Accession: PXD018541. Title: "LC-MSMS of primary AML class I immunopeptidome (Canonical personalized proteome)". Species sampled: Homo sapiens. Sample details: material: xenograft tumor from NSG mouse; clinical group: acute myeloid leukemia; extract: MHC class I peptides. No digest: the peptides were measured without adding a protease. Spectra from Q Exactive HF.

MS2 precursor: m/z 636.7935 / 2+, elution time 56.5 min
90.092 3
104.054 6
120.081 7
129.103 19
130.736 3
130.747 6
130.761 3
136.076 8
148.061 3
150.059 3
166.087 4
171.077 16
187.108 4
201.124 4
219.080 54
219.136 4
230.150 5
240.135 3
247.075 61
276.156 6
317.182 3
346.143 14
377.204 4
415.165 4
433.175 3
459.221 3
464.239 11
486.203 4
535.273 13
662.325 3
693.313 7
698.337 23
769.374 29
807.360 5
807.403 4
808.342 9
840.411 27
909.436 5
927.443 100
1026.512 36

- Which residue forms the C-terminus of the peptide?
  It is glutamate (E).

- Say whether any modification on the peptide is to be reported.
  No.

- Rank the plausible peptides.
  DMVSAAYASTKE
Conf.: 99%

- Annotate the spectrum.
  927.44 (y9); 247.08 (b2); 219.08 (a2); 1026.51 (y10); 769.37 (y7); 840.41 (y8); 698.34 (y6); 346.14 (b3); 535.27 (y5); 464.24 (y4); 136.08 (imm(Y)); 276.16 (y2); 104.05 (imm(M)); 230.15 (int(TK)); 909.44 (y9-H2O); 187.11 (int(VS)); 377.20 (y3); 415.17 (b4-H2O); 486.20 (b5-H2O); 317.18 (int(STK)); 148.06 (y1); 433.18 (b4)

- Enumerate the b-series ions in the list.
  b2, b3 and b4.

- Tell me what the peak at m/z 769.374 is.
  The ion y7 gives the peak at m/z 769.374; it corresponds to the last 7 residues (AYASTKE), charge 1+.

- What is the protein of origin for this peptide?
  Perilipin-3 (PLIN3, O60664), residues 40 to 51.

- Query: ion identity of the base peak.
  The peak at m/z 927.443 is the ion y9, which here means the last 9 residues (SAAYASTKE), charge 1+.